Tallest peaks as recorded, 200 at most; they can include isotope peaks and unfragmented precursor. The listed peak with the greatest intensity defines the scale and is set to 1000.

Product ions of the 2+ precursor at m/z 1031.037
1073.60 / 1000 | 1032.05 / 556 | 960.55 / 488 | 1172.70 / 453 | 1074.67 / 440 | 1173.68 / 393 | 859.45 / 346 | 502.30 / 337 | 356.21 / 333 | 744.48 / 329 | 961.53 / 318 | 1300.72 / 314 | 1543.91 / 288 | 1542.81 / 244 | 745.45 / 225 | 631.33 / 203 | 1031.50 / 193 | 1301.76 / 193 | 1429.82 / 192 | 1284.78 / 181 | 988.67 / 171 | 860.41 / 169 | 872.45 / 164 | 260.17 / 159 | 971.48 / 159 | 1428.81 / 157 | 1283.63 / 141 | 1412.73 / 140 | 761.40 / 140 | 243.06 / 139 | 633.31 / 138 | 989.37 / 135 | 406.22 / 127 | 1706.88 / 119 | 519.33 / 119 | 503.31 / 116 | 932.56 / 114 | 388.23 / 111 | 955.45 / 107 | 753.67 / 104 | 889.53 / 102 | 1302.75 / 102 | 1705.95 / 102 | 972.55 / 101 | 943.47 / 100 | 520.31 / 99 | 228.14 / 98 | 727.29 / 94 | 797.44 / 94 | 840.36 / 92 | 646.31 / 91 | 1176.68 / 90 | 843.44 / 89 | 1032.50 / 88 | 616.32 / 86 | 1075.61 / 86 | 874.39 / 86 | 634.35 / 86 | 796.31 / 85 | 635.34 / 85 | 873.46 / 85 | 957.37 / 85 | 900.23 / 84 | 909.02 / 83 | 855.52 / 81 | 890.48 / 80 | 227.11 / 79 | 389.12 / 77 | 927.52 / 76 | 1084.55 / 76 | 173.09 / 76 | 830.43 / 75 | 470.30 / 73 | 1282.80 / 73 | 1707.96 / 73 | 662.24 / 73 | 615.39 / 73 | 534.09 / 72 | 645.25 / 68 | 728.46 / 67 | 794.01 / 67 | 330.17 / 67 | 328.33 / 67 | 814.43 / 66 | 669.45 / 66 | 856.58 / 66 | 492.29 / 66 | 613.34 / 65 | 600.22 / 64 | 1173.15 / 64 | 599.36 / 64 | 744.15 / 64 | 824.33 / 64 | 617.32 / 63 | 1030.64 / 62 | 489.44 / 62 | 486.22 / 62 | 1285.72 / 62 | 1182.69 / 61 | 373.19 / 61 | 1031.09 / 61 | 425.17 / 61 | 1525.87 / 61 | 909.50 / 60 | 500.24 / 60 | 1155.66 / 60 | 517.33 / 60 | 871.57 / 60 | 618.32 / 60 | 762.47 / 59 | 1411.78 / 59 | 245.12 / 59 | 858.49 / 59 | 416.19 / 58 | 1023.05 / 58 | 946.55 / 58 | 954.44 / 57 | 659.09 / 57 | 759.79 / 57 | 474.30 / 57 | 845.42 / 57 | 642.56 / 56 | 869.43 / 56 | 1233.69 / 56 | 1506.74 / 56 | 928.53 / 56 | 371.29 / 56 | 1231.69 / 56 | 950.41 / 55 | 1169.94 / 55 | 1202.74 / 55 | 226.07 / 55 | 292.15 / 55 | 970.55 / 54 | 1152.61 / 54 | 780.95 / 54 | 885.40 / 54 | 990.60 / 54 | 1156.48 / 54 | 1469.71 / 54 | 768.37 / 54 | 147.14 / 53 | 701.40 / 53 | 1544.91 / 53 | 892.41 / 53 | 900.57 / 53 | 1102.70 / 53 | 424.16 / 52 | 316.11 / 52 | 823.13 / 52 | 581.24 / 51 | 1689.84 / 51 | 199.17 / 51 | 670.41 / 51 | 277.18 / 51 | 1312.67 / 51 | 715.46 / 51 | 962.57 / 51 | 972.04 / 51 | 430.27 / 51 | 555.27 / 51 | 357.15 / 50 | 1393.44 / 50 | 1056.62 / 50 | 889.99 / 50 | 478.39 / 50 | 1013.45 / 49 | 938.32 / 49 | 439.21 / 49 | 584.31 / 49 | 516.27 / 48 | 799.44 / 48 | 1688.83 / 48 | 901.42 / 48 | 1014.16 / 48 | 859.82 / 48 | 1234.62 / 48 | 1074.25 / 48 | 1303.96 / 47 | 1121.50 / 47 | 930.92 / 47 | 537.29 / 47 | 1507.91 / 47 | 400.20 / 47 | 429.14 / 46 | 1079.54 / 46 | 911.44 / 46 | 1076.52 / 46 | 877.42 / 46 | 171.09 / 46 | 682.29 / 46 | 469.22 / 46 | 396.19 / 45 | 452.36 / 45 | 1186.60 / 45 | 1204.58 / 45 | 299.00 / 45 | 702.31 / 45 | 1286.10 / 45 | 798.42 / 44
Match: INQYNQQVLTDLENQIK
Probability: 99%
Share of listed intensity explained: 40% | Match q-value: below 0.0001 | Protein: Uncharacterized protein (Nmar_1711, A9A2T0) | Species: Nitrosopumilus maritimus | Stretches of unproven order: I1-N2
Assignments: 147.14 (y1+), 228.14 (b2+), 260.17 (y2+), 356.21 (b3+), 357.15 (b3+ isotope), 371.29 (y3-NH3+), 388.23 (y3+), 502.30 (y4+), 503.31 (y4+ isotope), 519.33 (b4+), 613.34 (y5-H2O+), 615.39 (b5-H2O+), 616.32 (b5-NH3+), 631.33 (y5+), 633.31 (b5+), 744.48 (y6+), 761.40 (b6+), 762.47 (b6+ isotope), 859.45 (y7+), 872.45 (b7-NH3+), 873.46 (b7-NH3+ isotope), 889.53 (b7+), 943.47 (y8-NH3+), 960.55 (y8+), 961.53 (y8+ isotope), 970.55 (b8-H2O+), 971.48 (b8-NH3+), 1073.60 (y9+), 1084.55 (b9-NH3+), 1155.66 (y10-NH3+), 1156.48 (y10-NH3+ isotope), 1172.70 (y10+), 1282.80 (y11-H2O+), 1300.72 (y11+), 1301.76 (y11+ isotope), 1411.78 (y12-NH3+), 1412.73 (b12-H2O+), 1428.81 (y12+), 1542.81 (y13+), 1543.91 (y13+ isotope), 1688.83 (y14-NH3+), 1689.84 (y14-NH3+ isotope), 1705.95 (y14+), 1706.88 (y14+ isotope)

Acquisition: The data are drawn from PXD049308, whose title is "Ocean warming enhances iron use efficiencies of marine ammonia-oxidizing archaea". Sample from Nitrosopumilus maritimus SCM1. Experimental condition: strain: SCM1; material: whole cells; medium: trace metal clean medium with 1 mM ammonia. Digestion was done with trypsin. Instrument used: Orbitrap Fusion. Fragment tolerance: 0.5 m/z.